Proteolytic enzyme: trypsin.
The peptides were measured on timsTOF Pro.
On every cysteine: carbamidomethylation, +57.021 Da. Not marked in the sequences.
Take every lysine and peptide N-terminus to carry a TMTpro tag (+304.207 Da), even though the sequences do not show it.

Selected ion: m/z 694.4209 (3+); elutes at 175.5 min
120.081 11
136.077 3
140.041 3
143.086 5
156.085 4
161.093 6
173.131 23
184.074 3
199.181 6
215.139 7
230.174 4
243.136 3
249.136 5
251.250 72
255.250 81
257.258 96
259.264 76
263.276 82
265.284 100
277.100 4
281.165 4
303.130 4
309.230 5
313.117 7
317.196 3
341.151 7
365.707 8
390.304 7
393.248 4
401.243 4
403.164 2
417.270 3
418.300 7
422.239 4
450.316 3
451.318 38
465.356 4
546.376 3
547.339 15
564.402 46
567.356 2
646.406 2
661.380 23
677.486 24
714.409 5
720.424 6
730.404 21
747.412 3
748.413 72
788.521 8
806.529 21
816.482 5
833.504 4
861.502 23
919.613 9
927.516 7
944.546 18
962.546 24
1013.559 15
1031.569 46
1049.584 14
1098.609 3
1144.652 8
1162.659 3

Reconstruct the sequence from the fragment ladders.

Neutral mass 2080.241 Da (precursor m/z 694.4209, 3+).

From a start of water plus a proton (19.018), the y ions read from the C-terminal end:
y1 451.318: +432.300 = K(+304.21)
y2 564.402: +113.084 = L/I
y3 677.486: +113.084 = L/I
y4 806.529: +129.043 = E
y5 919.613: +113.084 = L/I
Going from the last y ion to the whole peptide (MH+): 1161.64 = a gap that this step does not resolve

The b ions, taken from the N-terminus, build up from a proton (1.007):
b1 418.300: +417.293 = L/I with the terminal +304.21
b2 547.339: +129.039 = E
b3 661.380: +114.041 = N
b4 748.413: +87.033 = S
b5 861.502: +113.089 = L/I
b6 962.546: +101.044 = T
b7 1049.584: +87.038 = S
b8 1162.659: +113.075 = L/I

The matched sequence, IENSLTSLLELLK, has a theoretical mass of 2080.264 Da. The masses do not tell L from I, so that choice is not read from the ladders.

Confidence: good
Peak identities:
a1 390.304
b1 418.300
y1 451.318
b2 547.339
y2 564.402
b3 661.380
y3 677.486
a4 720.424
b4-H2O 730.404
b4 748.413
y4-H2O 788.521
y4 806.529
a5 833.504
b5 861.502
y5 919.613
b6 962.546
b7-H2O 1031.569
b7 1049.584
b8-H2O 1144.652
b8 1162.659